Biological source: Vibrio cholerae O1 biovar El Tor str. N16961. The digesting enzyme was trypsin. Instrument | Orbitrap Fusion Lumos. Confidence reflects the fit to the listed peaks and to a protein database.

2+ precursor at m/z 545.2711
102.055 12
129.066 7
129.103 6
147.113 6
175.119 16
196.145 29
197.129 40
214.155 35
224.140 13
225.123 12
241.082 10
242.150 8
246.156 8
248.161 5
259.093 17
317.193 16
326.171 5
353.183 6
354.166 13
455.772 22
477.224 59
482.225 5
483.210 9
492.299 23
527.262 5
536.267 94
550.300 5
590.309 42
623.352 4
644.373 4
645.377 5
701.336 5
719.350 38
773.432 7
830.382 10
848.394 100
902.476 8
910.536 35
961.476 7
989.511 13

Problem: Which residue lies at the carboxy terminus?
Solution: Arginine (R)

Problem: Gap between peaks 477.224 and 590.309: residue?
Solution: Observed difference: 113.085. Matching residue: leucine or isoleucine (L/I). Residue mass: 113.084.

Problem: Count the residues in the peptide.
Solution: 9 amino acid residues.

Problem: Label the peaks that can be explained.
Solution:
102.055: imm(E)
175.119: y1
214.155: a2
224.140: b2-H2O
225.123: b2-NH3
241.082: int(EE-H2O)
242.150: b2
246.156: y2
259.093: int(EE)
317.193: y3
353.183: b3-H2O
354.166: b3-NH3
477.224: y4
482.225: b4-H2O
483.210: b4-NH3
536.267: precursor-H2O(2+)
590.309: y5
701.336: y6-H2O
719.350: y6
830.382: y7-H2O
848.394: y7
961.476: y8

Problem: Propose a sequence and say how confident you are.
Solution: {"QIEEIC(cam)AAR": "99%"}